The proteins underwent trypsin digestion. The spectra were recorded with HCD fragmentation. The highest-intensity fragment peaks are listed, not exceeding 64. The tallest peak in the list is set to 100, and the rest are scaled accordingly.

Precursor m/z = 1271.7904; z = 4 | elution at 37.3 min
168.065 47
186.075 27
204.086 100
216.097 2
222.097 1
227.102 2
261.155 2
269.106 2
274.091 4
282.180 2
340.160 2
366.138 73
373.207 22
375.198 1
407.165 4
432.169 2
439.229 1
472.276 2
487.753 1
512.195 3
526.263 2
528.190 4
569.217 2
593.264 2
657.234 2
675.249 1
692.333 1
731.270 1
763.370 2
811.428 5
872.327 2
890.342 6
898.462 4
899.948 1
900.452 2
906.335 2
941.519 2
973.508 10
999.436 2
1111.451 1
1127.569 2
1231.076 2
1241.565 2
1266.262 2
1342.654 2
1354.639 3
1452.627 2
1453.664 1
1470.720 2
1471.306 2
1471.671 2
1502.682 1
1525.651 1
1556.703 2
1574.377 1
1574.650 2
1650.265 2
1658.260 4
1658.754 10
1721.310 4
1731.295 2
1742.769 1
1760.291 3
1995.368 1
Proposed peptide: unknown